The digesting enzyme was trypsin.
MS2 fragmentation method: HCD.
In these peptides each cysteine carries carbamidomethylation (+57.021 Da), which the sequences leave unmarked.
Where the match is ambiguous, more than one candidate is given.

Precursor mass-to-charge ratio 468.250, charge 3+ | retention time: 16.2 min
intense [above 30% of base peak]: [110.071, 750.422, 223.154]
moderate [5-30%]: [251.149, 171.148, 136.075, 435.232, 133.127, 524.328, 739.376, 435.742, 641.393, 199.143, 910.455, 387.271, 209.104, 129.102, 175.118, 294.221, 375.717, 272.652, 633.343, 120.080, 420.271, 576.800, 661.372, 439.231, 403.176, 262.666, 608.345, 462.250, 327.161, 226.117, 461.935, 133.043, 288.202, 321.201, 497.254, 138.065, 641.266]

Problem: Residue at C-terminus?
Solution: Arginine, i.e. R.

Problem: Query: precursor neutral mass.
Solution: Neutral mass: 1401.728 Da; formula: (m/z − 1.00728) × 3.

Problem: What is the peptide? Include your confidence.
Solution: HINKCPEHVLR
Est. probability: 0.99
Not ruled out: none

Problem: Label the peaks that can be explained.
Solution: 110.07 imm. H, 750.42 y6, 223.15 a2, 251.15 b2, 524.33 y4, 910.46 y7, 387.27 y3, 175.12 y1, 375.72 y6^2, 633.34 y10^2, 576.80 y9^2, 403.18 int. NKC, 262.67 y4^2, 462.25 p-18^3, 327.16 b5^2, 133.04 imm. C(cam), 288.20 y2

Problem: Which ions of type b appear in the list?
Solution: b2 and b5.

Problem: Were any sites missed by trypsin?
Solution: After K4; 1 in total.

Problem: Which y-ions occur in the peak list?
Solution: y1, y2, y3, y4, y6, y7, y9 and y10.

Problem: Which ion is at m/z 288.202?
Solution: The signal at m/z 288.202 is annotated y2: the last 2 residues (LR), charge 1+.